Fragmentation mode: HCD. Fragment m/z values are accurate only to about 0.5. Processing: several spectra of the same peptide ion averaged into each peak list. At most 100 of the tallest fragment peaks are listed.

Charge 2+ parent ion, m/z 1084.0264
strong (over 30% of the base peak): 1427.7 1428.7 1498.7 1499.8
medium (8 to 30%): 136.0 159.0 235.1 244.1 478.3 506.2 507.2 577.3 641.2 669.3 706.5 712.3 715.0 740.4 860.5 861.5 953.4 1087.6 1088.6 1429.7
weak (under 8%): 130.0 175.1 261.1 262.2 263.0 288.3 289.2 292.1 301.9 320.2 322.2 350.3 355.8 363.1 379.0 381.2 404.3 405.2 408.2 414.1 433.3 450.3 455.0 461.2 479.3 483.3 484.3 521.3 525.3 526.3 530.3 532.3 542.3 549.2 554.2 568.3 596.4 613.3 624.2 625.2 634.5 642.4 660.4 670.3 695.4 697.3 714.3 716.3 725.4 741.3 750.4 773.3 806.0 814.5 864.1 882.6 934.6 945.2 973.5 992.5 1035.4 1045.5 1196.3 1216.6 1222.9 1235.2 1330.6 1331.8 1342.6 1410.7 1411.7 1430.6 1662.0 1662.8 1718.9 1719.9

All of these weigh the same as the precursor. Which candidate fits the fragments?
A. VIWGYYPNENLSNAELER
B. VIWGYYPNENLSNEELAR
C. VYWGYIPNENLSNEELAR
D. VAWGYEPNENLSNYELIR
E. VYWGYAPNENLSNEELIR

VYWGYAPNENLSNEELIR (E). For the b and y ions, the match counts are 2 for A, 2 for B, 9 for C, 6 for D and 19 for E.

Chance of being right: 99%
Peaks accounted for: 136.0 (immonium Y), 159.0 (immonium W), 175.1 (y1+), 235.1 (a2+), 263.0 (b2+), 288.3 (y2+), 478.3 (a4+), 506.2 (b4+), 530.3 (y4+), 641.2 (a5+), 669.3 (b5+), 670.3 (b5+ iso1), 712.3 (a6+), 740.4 (b6+), 741.3 (b6+ iso1), 773.3 (y6+), 860.5 (y7+), 934.6 (b8-NH3+), 953.4 (y16++), 973.5 (y8+), 1087.6 (y9+), 1088.6 (y9+ iso1), 1216.6 (y10+), 1330.6 (y11+), 1410.7 (y12-NH3+), 1411.7 (y12-NH3+ iso1), 1427.7 (y12+), 1428.7 (y12+ iso1), 1498.7 (y13+), 1499.8 (y13+ iso1), 1718.9 (y15+), 1719.9 (y15+ iso1)